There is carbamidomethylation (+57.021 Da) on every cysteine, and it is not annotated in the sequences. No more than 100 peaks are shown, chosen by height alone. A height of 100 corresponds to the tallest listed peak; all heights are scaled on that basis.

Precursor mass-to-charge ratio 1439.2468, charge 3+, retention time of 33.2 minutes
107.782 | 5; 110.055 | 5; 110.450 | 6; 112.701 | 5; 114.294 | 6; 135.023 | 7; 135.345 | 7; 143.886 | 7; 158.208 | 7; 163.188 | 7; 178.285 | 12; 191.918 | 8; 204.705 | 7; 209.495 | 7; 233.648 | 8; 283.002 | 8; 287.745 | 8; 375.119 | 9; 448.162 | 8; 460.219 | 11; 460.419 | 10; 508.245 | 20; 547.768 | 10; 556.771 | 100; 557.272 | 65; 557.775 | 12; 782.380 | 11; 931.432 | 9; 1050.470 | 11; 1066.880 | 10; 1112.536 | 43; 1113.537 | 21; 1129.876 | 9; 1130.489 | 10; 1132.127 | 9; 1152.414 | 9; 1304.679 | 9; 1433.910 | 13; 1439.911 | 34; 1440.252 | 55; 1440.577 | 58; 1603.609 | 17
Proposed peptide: LFCDICDCFDLHDTEDCPTQAQMSEDPPHSTHHGSR (prob. 0.60)
Peak labels:
556.771  y10^2
557.272  y10^2 isotope
1112.536  y10
1113.537  y10 isotope
508.245  y9^2
557.775  y10^2 2nd isotope
1050.470  y19^2
547.768  y10-18^2
1130.489  y20^2

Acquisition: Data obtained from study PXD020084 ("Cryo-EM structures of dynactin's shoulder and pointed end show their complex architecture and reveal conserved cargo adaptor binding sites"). The sample is from Homo sapiens. Experimental condition: run type: fraction series; material: purified dynactin complex from brain; treatment: BS3 crosslinking; dose: 1.5 mM BS3; time: 2 hours crosslinking at 4 °C; extract: peptide size exclusion crosslink enrichment; fraction: SEC fraction 9. The sample was digested using trypsin. Source instrument: Orbitrap Fusion Lumos.